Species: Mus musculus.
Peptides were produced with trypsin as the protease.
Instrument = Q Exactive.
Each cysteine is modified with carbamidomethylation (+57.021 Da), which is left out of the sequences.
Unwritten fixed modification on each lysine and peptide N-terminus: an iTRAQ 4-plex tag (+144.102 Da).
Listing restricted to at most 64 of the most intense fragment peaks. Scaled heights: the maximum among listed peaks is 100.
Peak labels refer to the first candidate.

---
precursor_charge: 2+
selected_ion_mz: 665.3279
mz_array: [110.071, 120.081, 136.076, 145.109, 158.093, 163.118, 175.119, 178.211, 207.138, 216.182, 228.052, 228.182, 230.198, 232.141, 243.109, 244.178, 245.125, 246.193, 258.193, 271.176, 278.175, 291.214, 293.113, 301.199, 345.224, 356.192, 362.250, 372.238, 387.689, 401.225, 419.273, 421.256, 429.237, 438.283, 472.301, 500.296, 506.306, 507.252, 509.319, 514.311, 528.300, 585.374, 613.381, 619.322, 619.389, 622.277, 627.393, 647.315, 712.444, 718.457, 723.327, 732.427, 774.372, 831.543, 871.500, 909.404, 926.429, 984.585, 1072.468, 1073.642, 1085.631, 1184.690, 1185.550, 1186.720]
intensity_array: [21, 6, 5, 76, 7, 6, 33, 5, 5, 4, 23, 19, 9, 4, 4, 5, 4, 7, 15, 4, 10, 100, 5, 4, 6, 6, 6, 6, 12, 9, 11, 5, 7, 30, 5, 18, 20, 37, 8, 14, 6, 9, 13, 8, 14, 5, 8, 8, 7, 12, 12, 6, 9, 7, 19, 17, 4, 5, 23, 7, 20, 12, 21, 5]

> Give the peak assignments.
ion	m/z
y1 +R	175.119
y5	507.252
y6 +D	622.277
y7 +T	723.327
y8 +W	909.404
y9 +Y	1072.468
b1 +L	258.193
b2 +Y	421.256
y1-NH3	158.093
y2-NH3	245.125
a1	230.198
Imm-Y	136.076
tag ion	145.109

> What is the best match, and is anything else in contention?
LYWTDSGTSR
Probability correct: 0.99

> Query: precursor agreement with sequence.
Calculated m/z 665.3314 implies an error of -5.3 ppm.